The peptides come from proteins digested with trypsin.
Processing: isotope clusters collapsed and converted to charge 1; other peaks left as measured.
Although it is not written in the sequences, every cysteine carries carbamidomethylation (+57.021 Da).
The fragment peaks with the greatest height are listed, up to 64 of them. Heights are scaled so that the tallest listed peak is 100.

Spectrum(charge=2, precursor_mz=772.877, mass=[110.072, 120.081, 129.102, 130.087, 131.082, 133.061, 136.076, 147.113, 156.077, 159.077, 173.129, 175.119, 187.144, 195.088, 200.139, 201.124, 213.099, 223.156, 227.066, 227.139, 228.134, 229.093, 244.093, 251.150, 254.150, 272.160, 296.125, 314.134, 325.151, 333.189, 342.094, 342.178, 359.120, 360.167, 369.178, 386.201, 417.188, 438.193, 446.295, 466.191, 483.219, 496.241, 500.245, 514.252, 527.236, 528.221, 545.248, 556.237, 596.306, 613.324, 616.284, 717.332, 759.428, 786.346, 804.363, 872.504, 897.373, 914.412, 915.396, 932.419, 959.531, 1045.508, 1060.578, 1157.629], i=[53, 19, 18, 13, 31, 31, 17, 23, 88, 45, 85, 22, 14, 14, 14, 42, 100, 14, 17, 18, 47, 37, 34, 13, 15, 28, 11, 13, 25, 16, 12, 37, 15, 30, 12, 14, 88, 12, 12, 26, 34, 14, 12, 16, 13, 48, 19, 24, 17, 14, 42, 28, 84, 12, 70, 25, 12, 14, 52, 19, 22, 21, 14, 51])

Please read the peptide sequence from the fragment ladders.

The precursor's neutral mass is 1543.739 Da, given m/z 772.877 and charge 2+.

In the y series, reading runs from the C-terminus and begins at water plus a proton (19.018):
y1 156.077: +137.059 = H
y2 213.099: +57.022 = G
y3 360.167: +147.068 = F
y4 417.188: +57.021 = G
y5 545.248: +128.060 = Q
y6 616.284: +71.036 = A
y7 717.332: +101.048 = T
y8 804.363: +87.031 = S
y9 932.419: +128.056 = Q
y10 1045.508: +113.089 = L/I
Last y ion to whole peptide (MH+): 499.24 = a stretch of undetermined residues

b ladder, read from the N-terminal end, beginning with a proton (1.007):
b2 159.077: +158.070 = a gap (could be A + S, or G + T, in either order)
b3 272.160: +113.083 = L/I
b4 386.201: +114.041 = N
b5 500.245: +114.044 = N

These singly charged ions give only part of the sequence: {158.070}LNNLQSTAQGFGH. Mass does not tell L from I, so L stands for either.

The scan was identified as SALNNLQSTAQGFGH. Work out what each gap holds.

The gap of 158.070 is SA, calculated 158.069.
Calculated mass 1543.738 Da; observed 1543.739 Da.

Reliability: 0.99
Assigned peaks:
213.099 y2
156.077 y1
417.188 y4
804.363 y8
110.072 Imm-H
915.396 y9-NH3
528.221 y5-NH3
228.134 internal-LN
159.077 b2
616.284 y6
229.093 internal-NN
342.178 internal-LNN
483.219 b5-NH3
131.082 a2
360.167 y3
272.160 b3
717.332 y7
1045.508 y10
120.081 Imm-F
932.419 y9
545.248 y5
596.306 b6-NH3
514.252 y10-H2O 2+
254.150 b3-H2O
386.201 b4
200.139 internal-LN-CO
914.412 y9-H2O
195.088 y2-H2O
786.346 y8-H2O
369.178 b4-NH3
500.245 b5